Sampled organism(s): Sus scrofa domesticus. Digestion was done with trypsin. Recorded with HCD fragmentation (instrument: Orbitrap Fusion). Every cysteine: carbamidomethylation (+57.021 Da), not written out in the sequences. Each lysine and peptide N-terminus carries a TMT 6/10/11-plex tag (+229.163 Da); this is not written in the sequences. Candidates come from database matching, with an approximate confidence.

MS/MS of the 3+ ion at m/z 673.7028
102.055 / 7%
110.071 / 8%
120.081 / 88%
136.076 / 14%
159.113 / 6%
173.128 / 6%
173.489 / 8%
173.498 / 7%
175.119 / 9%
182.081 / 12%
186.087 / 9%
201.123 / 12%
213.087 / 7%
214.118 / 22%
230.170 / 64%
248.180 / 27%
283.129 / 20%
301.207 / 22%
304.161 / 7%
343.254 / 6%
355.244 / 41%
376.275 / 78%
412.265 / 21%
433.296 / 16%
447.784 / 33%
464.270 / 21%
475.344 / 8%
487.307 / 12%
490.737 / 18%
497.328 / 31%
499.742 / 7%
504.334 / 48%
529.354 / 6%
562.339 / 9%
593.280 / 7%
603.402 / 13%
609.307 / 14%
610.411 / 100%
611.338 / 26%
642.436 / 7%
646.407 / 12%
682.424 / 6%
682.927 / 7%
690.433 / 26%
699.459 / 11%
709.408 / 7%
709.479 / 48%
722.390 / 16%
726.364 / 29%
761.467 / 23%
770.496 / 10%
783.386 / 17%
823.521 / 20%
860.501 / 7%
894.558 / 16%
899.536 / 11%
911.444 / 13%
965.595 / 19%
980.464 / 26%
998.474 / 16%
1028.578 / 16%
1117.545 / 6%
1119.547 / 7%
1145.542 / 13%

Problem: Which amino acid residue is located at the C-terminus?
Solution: Residue: lysine (K).

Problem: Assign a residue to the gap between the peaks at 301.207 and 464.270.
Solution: The observed gap, 163.063, agrees with the residue mass of tyrosine (Y), 163.063.

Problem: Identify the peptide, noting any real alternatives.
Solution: AYFN[Deamidated]GQSFIASVQK
How sure: 0.99

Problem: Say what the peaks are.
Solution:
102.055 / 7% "?"
110.071 / 8% "?"
120.081 / 88% "immonium F"
136.076 / 14% "immonium Y"
159.113 / 6% "?"
173.128 / 6% "?"
173.489 / 8% "?"
173.498 / 7% "?"
175.119 / 9% "?"
182.081 / 12% "?"
186.087 / 9% "?"
201.123 / 12% "?"
213.087 / 7% "?"
214.118 / 22% "?"
230.170 / 64% "tag ion"
248.180 / 27% "?"
283.129 / 20% "?"
301.207 / 22% "b1"
304.161 / 7% "?"
343.254 / 6% "?"
355.244 / 41% "?"
376.275 / 78% "y1"
412.265 / 21% "?"
433.296 / 16% "?"
447.784 / 33% "?"
464.270 / 21% "b2"
475.344 / 8% "?"
487.307 / 12% "y2-NH3"
490.737 / 18% "?"
497.328 / 31% "?"
499.742 / 7% "?"
504.334 / 48% "y2"
529.354 / 6% "?"
562.339 / 9% "?"
593.280 / 7% "?"
603.402 / 13% "y3"
609.307 / 14% "?"
610.411 / 100% "?"
611.338 / 26% "b3"
642.436 / 7% "?"
646.407 / 12% "?"
682.424 / 6% "?"
682.927 / 7% "?"
690.433 / 26% "y4"
699.459 / 11% "?"
709.408 / 7% "?"
709.479 / 48% "?"
722.390 / 16% "?"
726.364 / 29% "b4"
761.467 / 23% "y5"
770.496 / 10% "?"
783.386 / 17% "b5"
823.521 / 20% "?"
860.501 / 7% "?"
894.558 / 16% "?"
899.536 / 11% "?"
911.444 / 13% "b6"
965.595 / 19% "?"
980.464 / 26% "b7-H2O"
998.474 / 16% "b7"
1028.578 / 16% "?"
1117.545 / 6% "a8"
1119.547 / 7% "?"
1145.542 / 13% "b8"

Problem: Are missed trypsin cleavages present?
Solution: There are none.